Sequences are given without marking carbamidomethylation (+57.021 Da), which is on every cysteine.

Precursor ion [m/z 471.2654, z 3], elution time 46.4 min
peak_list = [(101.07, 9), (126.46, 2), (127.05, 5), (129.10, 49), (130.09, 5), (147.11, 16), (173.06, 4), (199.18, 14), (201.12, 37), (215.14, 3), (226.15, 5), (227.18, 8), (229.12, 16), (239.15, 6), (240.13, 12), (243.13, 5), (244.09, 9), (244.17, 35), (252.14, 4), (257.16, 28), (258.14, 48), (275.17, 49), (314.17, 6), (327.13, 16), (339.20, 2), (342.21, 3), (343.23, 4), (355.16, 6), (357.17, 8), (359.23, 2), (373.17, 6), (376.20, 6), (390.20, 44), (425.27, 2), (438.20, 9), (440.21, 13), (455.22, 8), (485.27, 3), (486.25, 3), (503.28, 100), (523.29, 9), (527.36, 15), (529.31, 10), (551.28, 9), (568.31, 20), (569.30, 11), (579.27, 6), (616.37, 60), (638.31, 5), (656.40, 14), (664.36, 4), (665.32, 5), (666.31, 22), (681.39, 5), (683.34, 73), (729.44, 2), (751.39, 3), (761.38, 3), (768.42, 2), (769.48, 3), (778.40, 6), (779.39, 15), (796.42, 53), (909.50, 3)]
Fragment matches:
147.11	y1
275.17	y2
390.20	y3
503.28	y4
252.14	y4++
616.37	y5
229.12	b2
569.30	b5
683.34	b6
796.42	b7
909.50	b8
129.10	y1-H2O
130.09	y1-NH3
257.16	y2-H2O
258.14	y2-NH3
373.17	y3-NH3
485.27	y4-H2O
486.25	y4-NH3
339.20	b3-H2O
551.28	b5-H2O
665.32	b6-H2O
666.31	b6-NH3
778.40	b7-H2O
779.39	b7-NH3
201.12	a2
768.42	a7
199.18	int LL-CO
226.15	int KP
227.18	int LL
244.09	int DQ
327.13	int PDN
440.21	int PDNL
455.22	int KPDN
101.07	imm(Q)
Match: DLKPDNLLIDQK [confident]
Mods: none
Molecular formula: C62H106N16O21
Calculated mass: 1410.7718 Da
Error: +1.8 ppm
Explained intensity: 77%
Cleavages seen: 8 of 11
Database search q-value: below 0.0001
Protein: non-specific serine/threonine protein kinase (SMACR_00327, A0A8S9A572)
Organism: Sordaria macrospora
Order not shown by the fragments: D1-L2, K3-D5

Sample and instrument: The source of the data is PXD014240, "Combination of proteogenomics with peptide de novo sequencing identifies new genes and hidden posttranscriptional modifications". The sample was taken from Sordaria macrospora. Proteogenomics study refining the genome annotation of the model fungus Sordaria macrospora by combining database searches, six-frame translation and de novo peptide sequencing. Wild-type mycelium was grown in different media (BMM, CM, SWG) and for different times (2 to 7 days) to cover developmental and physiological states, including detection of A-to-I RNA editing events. Conditions of this sample: strain: R19027 (wild type); genotype: wild type; genome: PRJNA391581; material: mycelium; time: 7 days; medium: BMM liquid medium; method: trypsin digestion, pH 8. Peptides were generated by digestion with trypsin.